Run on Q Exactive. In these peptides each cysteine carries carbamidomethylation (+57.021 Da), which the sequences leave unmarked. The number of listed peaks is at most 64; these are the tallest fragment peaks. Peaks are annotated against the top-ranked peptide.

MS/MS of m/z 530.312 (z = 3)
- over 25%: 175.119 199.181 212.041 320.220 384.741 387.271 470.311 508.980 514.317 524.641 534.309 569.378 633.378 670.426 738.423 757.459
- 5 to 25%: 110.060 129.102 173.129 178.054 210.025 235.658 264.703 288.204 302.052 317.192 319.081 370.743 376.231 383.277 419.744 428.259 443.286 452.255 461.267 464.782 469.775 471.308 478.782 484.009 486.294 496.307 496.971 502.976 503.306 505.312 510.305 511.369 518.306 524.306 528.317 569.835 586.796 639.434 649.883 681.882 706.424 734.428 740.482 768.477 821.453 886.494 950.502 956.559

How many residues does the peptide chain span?
It has 13 residues.

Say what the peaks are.
175.119 -> y1 | 199.181 -> a2 | 288.204 -> y2 | 317.192 -> y5^2+ | 320.220 -> b5^2+ | 376.231 -> b6-NH3^2+ | 383.277 -> b3 | 384.741 -> b6^2+ | 387.271 -> y3 | 419.744 -> b7-NH3^2+ | 428.259 -> b7^2+ | 469.775 -> b8-H2O^2+ | 470.311 -> y4-CH4SO | 471.308 -> y4-CH4SO isotope | 478.782 -> b8^2+ | 508.980 -> p-CH4SO^3+ | 511.369 -> b4 | 524.306 -> p-H2O^3+ | 524.641 -> p-NH3^3+ | 528.317 -> b9^2+ | 534.309 -> y4 | 569.378 -> y5-CH4SO | 633.378 -> y5 | 639.434 -> b5 | 649.883 -> y11-CH4SO^2+ | 670.426 -> y6-CH4SO | 681.882 -> y11^2+ | 706.424 -> y12-CH4SO^2+ | 734.428 -> y6 | 738.423 -> y12^2+ | 740.482 -> a6 | 757.459 -> y7-CH4SO | 768.477 -> b6 | 821.453 -> y7 | 886.494 -> y8-CH4SO | 950.502 -> y8 | 956.559 -> b8

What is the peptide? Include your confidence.
1. LLRKQESTVM[+15.9949]VLR (0.99)

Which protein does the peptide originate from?
Poly(U)-binding-splicing factor PUF60 (PUF60, Q9UHX1), residues 455 to 467.

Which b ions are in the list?
b3, b4, b5, b6, b7, b8 and b9.